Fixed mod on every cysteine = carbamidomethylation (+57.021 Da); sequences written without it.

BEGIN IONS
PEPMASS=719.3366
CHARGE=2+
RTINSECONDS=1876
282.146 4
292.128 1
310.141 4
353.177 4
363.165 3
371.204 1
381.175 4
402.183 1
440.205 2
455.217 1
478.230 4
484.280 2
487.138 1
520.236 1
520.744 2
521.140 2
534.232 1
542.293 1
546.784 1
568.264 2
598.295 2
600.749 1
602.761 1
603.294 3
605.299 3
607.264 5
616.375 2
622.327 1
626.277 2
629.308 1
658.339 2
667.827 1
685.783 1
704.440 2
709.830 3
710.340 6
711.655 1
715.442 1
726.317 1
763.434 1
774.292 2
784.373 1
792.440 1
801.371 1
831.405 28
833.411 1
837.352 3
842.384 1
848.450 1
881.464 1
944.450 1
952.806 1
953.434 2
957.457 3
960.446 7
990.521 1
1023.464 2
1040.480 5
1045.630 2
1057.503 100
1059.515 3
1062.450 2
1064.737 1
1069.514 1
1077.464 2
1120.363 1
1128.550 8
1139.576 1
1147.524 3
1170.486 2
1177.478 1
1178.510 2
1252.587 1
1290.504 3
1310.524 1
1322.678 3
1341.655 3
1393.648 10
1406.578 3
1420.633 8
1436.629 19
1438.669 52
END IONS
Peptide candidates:
- (-17.03)-QPTAPELDNQWR (99%)
PTMs: cyclisation to pyroglutamate on the N-terminus
Molecular formula: C63H92N18O21
Mass error: -6.8 ppm
Explained intensity: 50%
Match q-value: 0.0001
Measured neutral mass: 1436.659 Da
Assigned peaks: 1057.503 -> y8, 831.405 -> y6, 1128.550 -> y9, 960.446 -> y7, 710.340 -> p-H2O^2, 607.264 -> b6, 1040.480 -> y8-NH3, 282.146 -> a3, 381.175 -> b4, 478.230 -> b5, 310.141 -> b3, 353.177 -> a4, 603.294 -> y4, 363.165 -> b4-H2O, 1077.464 -> b10, 520.744 -> y8-NH3^2, 292.128 -> b3-H2O

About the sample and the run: The biological material was derived from Periconia digitata. Recorded for this sample: strain: Y3 (CNCM I-4278); material: mycelium. Enzymatic digestion was performed using trypsin. For these measurements the instrument was timsTOF Pro.